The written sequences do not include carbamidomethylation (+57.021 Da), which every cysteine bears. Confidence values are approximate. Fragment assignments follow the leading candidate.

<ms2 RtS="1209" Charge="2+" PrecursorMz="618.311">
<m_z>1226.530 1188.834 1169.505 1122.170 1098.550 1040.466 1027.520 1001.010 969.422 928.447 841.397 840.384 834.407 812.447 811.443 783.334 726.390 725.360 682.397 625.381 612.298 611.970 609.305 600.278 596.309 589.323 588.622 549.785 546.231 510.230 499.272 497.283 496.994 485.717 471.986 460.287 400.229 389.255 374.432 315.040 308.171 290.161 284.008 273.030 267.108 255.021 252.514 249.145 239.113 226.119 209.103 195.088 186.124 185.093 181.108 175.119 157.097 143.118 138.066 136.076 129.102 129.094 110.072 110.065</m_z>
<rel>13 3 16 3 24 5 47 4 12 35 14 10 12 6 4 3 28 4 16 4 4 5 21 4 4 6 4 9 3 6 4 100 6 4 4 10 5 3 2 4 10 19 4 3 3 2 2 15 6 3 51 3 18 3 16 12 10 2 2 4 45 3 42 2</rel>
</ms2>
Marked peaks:
- 175.119: y1 +R
- 389.255: y3 +TL
- 460.287: y4 +A
- 589.323: y5 +E
- 726.390: y6 +H
- 928.447: y8 +SD
- 1027.520: y9 +V
- 1098.550: y10 +A
- 549.785: y10++
- 209.103: b2 +HA
- 308.171: b3 +V
- 510.230: b5 +SD
- 290.161: b3-H2O
- 181.108: a2
- 609.305: precursor-H2O++
- 239.113: internal-HE-CO
- 267.108: internal-HE
- 110.072: imm H
Call: HAVSDHEATLR
ID confidence: firm, 99%
Could also be: -
Modified residues: none
Monoisotopic mass: 1234.6054 Da
Matched intensity: 46%
Backbone bonds with an ion: 8 of 10
Neutral mass: 1234.607 Da
Order not shown by the fragments: S4-D5, T9-L10

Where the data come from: The biological material was derived from Homo sapiens. Fragmentation used: HCD.